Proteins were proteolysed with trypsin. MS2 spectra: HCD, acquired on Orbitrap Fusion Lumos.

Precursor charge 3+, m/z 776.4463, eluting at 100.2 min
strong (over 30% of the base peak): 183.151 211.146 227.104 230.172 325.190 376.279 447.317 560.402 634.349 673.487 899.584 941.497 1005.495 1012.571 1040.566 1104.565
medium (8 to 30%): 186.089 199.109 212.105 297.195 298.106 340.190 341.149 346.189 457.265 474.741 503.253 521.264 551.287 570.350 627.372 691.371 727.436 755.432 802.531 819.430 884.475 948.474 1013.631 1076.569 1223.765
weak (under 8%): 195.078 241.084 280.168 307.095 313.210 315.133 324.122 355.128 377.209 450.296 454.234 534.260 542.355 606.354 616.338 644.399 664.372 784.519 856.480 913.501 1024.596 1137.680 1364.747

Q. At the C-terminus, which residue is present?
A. K (lysine).

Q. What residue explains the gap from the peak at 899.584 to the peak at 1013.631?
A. That is a gap of 114.047, so it matches asparagine (N) (residue mass 114.043).

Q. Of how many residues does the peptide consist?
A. 18 residues in total.

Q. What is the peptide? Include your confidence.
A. [TMT6plex]-M[Oxidation]GSLGQEGVPLNPEIIAK[TMT6plex]
Chance of being right: 99%

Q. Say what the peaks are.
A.
183.151 → internal PL-CO
186.089 → internal GQ
199.109 → internal PE-CO
211.146 → internal PL
212.105 → internal NP
227.104 → internal PE
230.172 → intact tag
315.133 → internal GQE
325.190 → internal PLN
340.190 → internal PEI
341.149 → internal NPE
376.279 → y1
377.209 → b1
447.317 → y2
450.296 → y6++
454.234 → internal LNPE
457.265 → b3-CH4SO
503.253 → b3-H2O
521.264 → b3
551.287 → internal PLNPE
560.402 → y3
570.350 → b4-CH4SO
606.354 → a4
616.338 → b4-H2O
627.372 → b5-CH4SO
634.349 → b4
664.372 → internal PLNPEI
673.487 → y4
691.371 → b5
755.432 → b6-CH4SO
784.519 → y5-H2O
802.531 → y5
819.430 → b6
884.475 → b7-CH4SO
899.584 → y6
941.497 → b8-CH4SO
948.474 → b7
1005.495 → b8
1013.631 → y7
1040.566 → b9-CH4SO
1076.569 → a9
1104.565 → b9
1223.765 → y9
1364.747 → b12-CH4SO

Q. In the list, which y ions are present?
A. y1, y2, y3, y4, y5, y6, y7 and y9.

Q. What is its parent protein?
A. Radical SAM domain protein (Dhaf_4919, B8G0H7), residues 397 to 414.

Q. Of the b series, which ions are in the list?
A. b1, b3, b4, b5, b6, b7, b8 and b9.